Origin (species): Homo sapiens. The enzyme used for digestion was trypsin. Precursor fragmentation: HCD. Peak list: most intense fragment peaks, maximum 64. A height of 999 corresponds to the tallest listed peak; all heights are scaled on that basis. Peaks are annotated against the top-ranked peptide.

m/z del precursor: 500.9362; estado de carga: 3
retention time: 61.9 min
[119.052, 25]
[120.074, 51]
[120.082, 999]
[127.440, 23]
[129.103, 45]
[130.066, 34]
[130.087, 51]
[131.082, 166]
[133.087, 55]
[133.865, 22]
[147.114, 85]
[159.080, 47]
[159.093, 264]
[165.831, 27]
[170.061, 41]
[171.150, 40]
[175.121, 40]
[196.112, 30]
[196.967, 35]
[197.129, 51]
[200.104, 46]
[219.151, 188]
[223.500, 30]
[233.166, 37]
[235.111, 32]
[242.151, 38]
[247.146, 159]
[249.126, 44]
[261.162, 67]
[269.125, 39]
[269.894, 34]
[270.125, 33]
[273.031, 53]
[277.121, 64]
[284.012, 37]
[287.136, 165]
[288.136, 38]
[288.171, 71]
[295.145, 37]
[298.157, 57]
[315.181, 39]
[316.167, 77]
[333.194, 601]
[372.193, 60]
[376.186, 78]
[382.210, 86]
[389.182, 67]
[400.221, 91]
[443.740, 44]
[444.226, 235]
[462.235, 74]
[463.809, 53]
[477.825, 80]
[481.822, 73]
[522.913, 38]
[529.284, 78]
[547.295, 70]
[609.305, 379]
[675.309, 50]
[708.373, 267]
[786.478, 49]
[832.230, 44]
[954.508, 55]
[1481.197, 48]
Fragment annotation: 120.082 is immonium F; 129.103 is y1-H2O; 130.087 is y1-NH3; 131.082 is a2; 147.114 is y1; 159.093 is immonium W; 200.104 is int(AQ); 219.151 is int(FV-CO); 233.166 is int(LF-CO); 242.151 is int(QL); 247.146 is int(FV); 249.126 is int(FE-CO); 261.162 is int(LF); 269.125 is b3-H2O; 277.121 is int(FE); 287.136 is b3; 295.145 is int(FF); 315.181 is y2-H2O; 316.167 is y2-NH3; 333.194 is y2; 376.186 is int(VFE); 382.210 is b4-H2O; 400.221 is b4; 444.226 is y3-H2O; 462.235 is y3; 529.284 is b5-H2O; 547.295 is b5; 609.305 is y4; 708.373 is y5; 954.508 is y7
Best match: SAQLFFVVFEWK [99%]
Modifications: none
Molecular formula: C76H105N15O17
Mass error: +3.6 ppm
Matched intensity: 75%
Cleavages seen: 8 of 11
Source protein: Proton-activated chloride channel (PACC1, Q9H813)
Position in protein: 277-288
Order not shown by the fragments: S1-Q3, F6-V7